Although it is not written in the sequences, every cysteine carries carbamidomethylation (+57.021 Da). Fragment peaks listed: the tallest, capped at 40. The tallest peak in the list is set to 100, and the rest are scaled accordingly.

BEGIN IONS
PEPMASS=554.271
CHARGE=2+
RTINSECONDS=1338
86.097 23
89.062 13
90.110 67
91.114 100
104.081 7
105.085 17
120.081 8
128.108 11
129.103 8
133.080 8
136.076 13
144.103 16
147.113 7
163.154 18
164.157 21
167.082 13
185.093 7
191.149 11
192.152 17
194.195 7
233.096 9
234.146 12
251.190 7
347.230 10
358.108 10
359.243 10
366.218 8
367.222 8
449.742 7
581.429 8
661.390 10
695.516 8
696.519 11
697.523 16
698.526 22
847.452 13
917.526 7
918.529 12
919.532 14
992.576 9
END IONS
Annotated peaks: 86.097: L/I immonium; 129.103: y1-H2O; 147.113: y1; 233.096: a2; 234.146: y2; 347.230: y3; 358.108: b3-H2O; 661.390: y6; 847.452: y8
Ranking:
1. EMDANTVLSK: firm
Chemical formula: C45H78N12O18S
Calculated monoisotopic mass: 1106.5278 Da
Explained intensity: 17%
Backbone bonds with an ion: 5 of 9
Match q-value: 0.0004
Precursor neutral mass: 1106.527 Da

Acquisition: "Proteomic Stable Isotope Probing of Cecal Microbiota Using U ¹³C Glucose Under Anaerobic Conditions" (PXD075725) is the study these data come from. Experimental condition: organism: mouse cecal microbiota; treatment: 100% U-13C glucose labelling; medium: deoxygenated M9 medium with 0.3 g/L sodium thioglycolate; setting: anaerobic incubation. The protein sample was treated with trypsin for digestion. The spectra come from Orbitrap Fusion Lumos, and fragmentation was by HCD.